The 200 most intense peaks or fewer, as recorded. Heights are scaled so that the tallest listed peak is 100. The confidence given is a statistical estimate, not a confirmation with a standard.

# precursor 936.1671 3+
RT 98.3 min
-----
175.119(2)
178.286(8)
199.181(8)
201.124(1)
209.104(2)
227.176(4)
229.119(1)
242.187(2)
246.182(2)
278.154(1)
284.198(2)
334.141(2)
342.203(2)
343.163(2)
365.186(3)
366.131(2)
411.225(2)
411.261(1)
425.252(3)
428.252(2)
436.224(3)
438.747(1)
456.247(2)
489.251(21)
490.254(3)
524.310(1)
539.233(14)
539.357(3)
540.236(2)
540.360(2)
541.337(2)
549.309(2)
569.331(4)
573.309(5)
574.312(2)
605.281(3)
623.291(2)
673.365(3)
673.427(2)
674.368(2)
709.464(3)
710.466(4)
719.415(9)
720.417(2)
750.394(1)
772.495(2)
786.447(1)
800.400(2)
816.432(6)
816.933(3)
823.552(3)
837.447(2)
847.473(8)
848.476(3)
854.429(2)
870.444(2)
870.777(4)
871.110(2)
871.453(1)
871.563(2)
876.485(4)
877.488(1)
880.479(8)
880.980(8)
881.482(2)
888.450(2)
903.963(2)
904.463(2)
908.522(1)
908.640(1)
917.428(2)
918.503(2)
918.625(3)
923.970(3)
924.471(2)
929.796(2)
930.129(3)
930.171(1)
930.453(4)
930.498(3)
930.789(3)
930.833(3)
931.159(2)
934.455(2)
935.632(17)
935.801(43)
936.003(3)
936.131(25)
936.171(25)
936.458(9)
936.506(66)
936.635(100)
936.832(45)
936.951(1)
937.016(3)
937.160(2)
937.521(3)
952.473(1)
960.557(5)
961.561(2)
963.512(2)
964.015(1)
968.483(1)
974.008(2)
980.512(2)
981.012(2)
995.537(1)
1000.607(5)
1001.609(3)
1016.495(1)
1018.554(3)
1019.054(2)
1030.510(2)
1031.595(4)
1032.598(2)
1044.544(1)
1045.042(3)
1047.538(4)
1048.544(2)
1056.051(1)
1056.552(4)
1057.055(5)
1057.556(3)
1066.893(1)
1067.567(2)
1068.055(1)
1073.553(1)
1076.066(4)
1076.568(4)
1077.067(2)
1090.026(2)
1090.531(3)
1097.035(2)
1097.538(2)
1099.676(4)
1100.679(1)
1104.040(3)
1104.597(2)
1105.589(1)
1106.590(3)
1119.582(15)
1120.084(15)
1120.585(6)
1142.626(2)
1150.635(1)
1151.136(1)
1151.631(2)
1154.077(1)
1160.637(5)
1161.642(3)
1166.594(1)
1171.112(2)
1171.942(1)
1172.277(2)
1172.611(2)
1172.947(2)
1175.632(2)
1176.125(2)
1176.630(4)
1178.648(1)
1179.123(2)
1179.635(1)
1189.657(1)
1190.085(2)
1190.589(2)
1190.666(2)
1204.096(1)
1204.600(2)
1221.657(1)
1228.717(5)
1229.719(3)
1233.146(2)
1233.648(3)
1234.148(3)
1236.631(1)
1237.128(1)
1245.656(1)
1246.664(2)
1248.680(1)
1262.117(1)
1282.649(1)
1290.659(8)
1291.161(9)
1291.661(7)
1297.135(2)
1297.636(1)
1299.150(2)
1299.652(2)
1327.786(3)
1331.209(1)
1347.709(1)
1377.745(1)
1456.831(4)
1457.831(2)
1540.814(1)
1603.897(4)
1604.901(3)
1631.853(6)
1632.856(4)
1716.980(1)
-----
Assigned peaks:
ion	m/z
y2	278.15
y3	365.19
y4	436.22
y5	549.31
y7	719.42
y8	847.47
y9	960.56
y10	1031.60
y11	1160.64
y16	1631.85
y16++	816.43
y17++	880.48
y19++	1018.55
y20++	1076.07
y21++	1119.58
y23++	1233.15
y24++	1290.66
b2	227.18
b3	342.20
b4	456.25
b5	569.33
b8	934.46
b9	1047.54
b10	1175.63
b16++	888.45
b17++	923.97
b18++	980.51
b19++	1044.54
b23++	1221.66
y11-H2O	1142.63
b8-NH3	917.43
b9-NH3	1030.51
a2	199.18
a4	428.25
a5	541.34
precursor-NH3+++	930.50
precursor+++	936.17
LS internal	201.12
LD internal	229.12
IK internal	242.19
GII internal	284.20
LDN internal	343.16
SDY internal	366.13
y7 iso1	720.42
y16++ iso1	816.93
y8 iso1	848.48
y17++ iso1	880.98
y17++ iso2	881.48
b17++ iso1	924.47
precursor-NH3+++ iso1	930.83
precursor-NH3+++ iso2	931.16
precursor+++ iso1	936.51
precursor+++ iso2	936.83
precursor+++ iso3	937.16
y9 iso1	961.56
b18++ iso1	981.01
y19++ iso1	1019.05
y10 iso1	1032.60
b19++ iso1	1045.04
b9 iso1	1048.54
y20++ iso1	1076.57
y20++ iso2	1077.07
y21++ iso1	1120.08
y21++ iso2	1120.59
y11 iso1	1161.64
y23++ iso1	1233.65
y23++ iso2	1234.15
y24++ iso1	1291.16
y24++ iso2	1291.66
y16 iso1	1632.86
Hits:
1) LLDNLSDYIKPGMSVEAIQGIIASMK [firm, 99%]
Mods: none; Formula: C124H208N30O39S2; Theoretical neutral mass: 2805.4656 Da; Error: +4.9 ppm; Explained intensity: 43%; Cleavages seen: 18 of 25; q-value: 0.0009; From protein: Pole-localizer protein TmaR (tmaR, P0A8M8); Protein positions: 44-69; Protein's organism: Escherichia coli; Measured neutral mass: 2805.479 Da; Specificity: one end was not made by the enzyme; Order taken from the database: P11-V15, G20-I21, M25-K26

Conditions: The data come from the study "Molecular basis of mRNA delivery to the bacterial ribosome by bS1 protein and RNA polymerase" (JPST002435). organism=Escherichia coli. Proteolytic enzyme: trypsin. Mass spectrometer Orbitrap Fusion Lumos, fragmentation HCD.